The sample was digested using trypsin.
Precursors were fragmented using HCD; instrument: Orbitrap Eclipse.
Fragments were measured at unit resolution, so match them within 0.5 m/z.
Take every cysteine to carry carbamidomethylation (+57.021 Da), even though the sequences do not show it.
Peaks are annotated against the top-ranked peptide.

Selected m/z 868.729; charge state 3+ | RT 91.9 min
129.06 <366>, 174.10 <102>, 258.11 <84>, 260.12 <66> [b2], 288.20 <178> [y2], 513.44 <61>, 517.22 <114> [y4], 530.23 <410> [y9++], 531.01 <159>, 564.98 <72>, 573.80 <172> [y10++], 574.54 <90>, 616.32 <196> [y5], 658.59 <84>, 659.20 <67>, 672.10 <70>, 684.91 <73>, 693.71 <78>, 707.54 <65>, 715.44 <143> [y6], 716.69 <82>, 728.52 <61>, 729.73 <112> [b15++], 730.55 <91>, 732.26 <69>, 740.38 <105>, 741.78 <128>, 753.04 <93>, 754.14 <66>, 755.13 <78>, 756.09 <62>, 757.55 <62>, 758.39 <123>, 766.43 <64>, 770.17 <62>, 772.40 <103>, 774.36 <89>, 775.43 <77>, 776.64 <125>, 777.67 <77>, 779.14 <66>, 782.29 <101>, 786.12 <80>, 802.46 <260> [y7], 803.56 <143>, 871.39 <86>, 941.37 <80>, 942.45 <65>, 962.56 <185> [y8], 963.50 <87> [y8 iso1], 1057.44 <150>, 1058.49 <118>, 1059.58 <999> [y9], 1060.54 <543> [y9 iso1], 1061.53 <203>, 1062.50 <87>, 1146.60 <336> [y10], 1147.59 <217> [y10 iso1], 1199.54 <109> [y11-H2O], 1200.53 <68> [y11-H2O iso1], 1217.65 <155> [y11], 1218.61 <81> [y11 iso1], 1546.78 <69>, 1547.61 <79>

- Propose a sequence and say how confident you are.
  MKPPAACAGDMADAASPCSVVNDLR (99%)